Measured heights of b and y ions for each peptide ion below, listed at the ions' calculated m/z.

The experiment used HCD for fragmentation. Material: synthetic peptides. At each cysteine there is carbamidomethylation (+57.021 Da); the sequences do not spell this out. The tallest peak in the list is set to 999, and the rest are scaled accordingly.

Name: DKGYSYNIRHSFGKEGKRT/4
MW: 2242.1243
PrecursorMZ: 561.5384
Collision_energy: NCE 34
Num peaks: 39
120.066 64 y1
231.145 33 y4^2
244.129 191 b2
276.167 35 y2
295.666 39 y5^2
301.151 68 b3
359.714 63 y6^2
388.225 107 y7^2
404.262 30 y3
412.204 8 b10^3
441.214 8 b11^3
461.283 380 y4
461.759 46 y8^2
464.214 37 b4
472.600 9 y12^3
505.275 88 y9^2
509.244 26 b13^3
510.615 26 y13^3
549.272 30 b9^2
551.246 33 b5
551.943 25 b14^3
564.969 109 y14^3
573.804 48 y10^2
590.326 420 y5
593.980 363 y15^3
617.802 24 b10^2
648.334 221 y16^3
651.855 79 y11^2
656.662 17 b17^3
667.341 999 y17^3
708.397 53 y12^2
718.421 45 y6
763.363 32 b13^2
765.418 145 y13^2
775.442 144 y7
846.950 161 y14^2
890.466 379 y15^2
922.510 29 y8
1009.543 26 y9

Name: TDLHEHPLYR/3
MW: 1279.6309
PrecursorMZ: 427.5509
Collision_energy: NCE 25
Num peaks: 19
175.119 80 y1
217.082 278 b2
274.663 999 y4^2
338.182 137 y2
343.193 51 y5^2
367.167 156 b6^2
407.714 83 y6^2
415.693 30 b7^2
451.266 125 y3
467.225 73 b4
472.235 95 b8^2
476.243 584 y7^2
532.785 701 y8^2
548.319 446 y4
590.299 467 y9^2
596.267 108 b5
685.378 163 y5
733.326 201 b6
814.421 99 y6

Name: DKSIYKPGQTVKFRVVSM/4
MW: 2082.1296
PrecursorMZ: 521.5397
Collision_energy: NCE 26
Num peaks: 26
150.058 536 y1
237.090 94 y2
244.129 108 b2
278.157 20 b7^3
331.161 23 b3
368.205 40 b6^2
433.749 31 y7^2
444.245 68 b4
450.252 373 y12^3
492.950 21 y13^3
498.277 33 b13^3
509.272 39 b9^2
547.304 67 y14^3
559.796 49 b10^2
584.999 61 y15^3
607.309 114 b5
609.330 64 b11^2
614.010 655 y16^3
616.356 144 b16^3
626.348 48 y11^2
645.367 271 b17^3
674.874 999 y12^2
735.404 47 b6
738.397 48 y6
738.921 49 y13^2
866.492 27 y7

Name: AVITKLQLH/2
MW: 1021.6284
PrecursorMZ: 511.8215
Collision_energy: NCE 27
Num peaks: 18
156.077 698 y1
171.113 452 b2
269.161 125 y2
284.197 132 b3
319.703 42 y5^2
370.227 167 y6^2
385.245 114 b4
397.219 79 y3
426.769 999 y7^2
476.303 214 y8^2
510.303 274 y4
513.340 25 b5
626.424 69 b6
638.398 333 y5
739.446 854 y6
754.482 109 b7
852.530 731 y7
867.566 198 b8